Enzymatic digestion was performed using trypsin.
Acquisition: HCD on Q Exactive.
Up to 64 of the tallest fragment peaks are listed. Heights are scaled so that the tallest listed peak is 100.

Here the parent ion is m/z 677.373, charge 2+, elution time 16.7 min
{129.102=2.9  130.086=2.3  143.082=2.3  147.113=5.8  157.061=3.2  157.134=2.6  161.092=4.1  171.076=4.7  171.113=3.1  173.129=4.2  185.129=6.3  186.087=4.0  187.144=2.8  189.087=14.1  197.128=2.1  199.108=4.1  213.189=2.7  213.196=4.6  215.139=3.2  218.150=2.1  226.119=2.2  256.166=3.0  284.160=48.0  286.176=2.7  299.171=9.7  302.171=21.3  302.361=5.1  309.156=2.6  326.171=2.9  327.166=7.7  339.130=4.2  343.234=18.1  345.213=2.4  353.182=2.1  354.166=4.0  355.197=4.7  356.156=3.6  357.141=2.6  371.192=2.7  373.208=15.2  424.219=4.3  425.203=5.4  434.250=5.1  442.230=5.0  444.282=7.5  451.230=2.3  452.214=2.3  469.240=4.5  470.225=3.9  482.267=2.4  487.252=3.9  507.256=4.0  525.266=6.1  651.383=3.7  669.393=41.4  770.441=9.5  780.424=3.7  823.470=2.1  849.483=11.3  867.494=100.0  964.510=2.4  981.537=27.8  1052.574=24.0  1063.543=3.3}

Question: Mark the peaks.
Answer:
867.49 y_8
284.16 b_3-H2O
669.39 y_6
981.54 y_9
1052.57 y_10
302.17 b_3
343.23 y_3
373.21 b_4
189.09 b_2
849.48 y_8-H2O
299.17 internal IAN
770.44 y_7
327.17 internal TPQ
444.28 y_4
185.13 internal IA
525.27 internal PTPQT
147.11 y_1
434.25 y_8++
171.08 b_2-H2O
355.20 b_4-H2O
469.24 b_5-H2O
424.22 internal PTPQ
199.11 internal PT
161.09 a_2
186.09 internal AN
470.23 b_5-NH3
487.25 b_5
651.38 y_6-H2O
215.14 internal TI
171.11 internal PT-CO
129.10 y_1-H2O
187.14 internal TI-CO
286.18 internal TIA
157.13 internal IA-CO
309.16 internal TPQ-H2O
964.51 y_9-NH3
482.27 y_9-H2O++
345.21 a_4
130.09 y_1-NH3
226.12 internal PQ
197.13 internal PV

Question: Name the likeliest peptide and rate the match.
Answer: STIANPTPQTPVK
Reliability: firm, 99%